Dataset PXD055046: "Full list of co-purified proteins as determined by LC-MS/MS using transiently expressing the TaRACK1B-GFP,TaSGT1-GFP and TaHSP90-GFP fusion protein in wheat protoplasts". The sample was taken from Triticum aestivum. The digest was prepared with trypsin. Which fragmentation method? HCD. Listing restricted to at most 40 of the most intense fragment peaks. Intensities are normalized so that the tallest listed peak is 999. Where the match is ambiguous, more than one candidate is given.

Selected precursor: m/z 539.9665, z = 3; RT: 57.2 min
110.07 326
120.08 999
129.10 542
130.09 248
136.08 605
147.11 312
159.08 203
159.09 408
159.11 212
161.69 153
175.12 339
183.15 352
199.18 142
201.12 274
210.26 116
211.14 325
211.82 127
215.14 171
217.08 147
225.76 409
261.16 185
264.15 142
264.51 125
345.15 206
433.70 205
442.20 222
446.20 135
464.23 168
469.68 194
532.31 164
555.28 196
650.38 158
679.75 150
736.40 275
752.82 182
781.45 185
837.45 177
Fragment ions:
immonium F: 120.08
y1-H2O: 129.10
y1-NH3: 130.09
y1: 147.11
b2: 217.08
y2: 261.16
b3: 345.15
b4: 442.20
y5: 532.31
b5: 555.28
y7: 736.40
b7: 781.45
y8: 837.45
Match: TDQPIILTGFSALNK (prob. 0.99)
PTMs: none
Formula: C73H120N18O23
Precursor mass error: +0.2 ppm
Intensity explained: 41%
Neutral mass: 1616.878 Da
Order not fixed by the main ion series: T1-D2, G9-F10, S11-L13